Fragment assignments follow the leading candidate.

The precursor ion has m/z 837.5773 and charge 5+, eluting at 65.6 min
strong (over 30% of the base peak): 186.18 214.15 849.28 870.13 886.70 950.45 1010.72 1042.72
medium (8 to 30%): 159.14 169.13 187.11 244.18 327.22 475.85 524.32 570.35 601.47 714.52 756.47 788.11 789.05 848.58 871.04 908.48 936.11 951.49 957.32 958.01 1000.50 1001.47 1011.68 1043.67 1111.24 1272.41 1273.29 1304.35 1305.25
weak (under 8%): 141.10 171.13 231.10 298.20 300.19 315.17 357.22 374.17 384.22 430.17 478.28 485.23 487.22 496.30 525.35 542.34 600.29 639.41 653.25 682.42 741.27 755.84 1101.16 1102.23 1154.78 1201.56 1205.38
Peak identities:
  950.45 y9
  475.85 y9++
  1201.56 y11
  601.47 y11++
  714.52 y13++
  788.11 y14++
  1042.72 y19++
  1111.24 y20++
  741.27 y20+++
  1154.78 y21++
  1205.38 y22++
  1304.35 y24++
  870.13 y24+++
  908.48 y25+++
  957.32 y26+++
  1000.50 y27+++
  1101.16 y30+++
  214.15 b2
  327.22 b3
  384.22 b4
  570.35 b5
  186.18 a2
  542.34 a5
  159.14 imm W
  951.49 y9 isotope
Proposed peptide: NVLGWQDANSTEFDPTTSHPVVVDM[+15.9949]PEHNPGQM[+15.9949]GGTMR, 0.65; NVLGWQDANSTEFDPTTSHPVVVDM[+15.9949]PEHNPGQMGGTM[+15.9949]R, 0.25
These differ only in where the modification sits.
Protein match: CTP synthase 1 (CTPS1, P17812)
Position in protein: 412-449
Precursor neutral mass: 4182.850 Da

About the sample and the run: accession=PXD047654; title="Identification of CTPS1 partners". The analysed material came from Homo sapiens. Conditions of this sample: strain: HEK293T; material: cells; extract: GFP-Trap immunoprecipitate, on-bead tryptic digest. Proteolytic enzyme: trypsin. Instrument = Orbitrap Fusion; fragmentation = HCD. Low-resolution MS/MS; allow 0.5 m/z on fragment masses.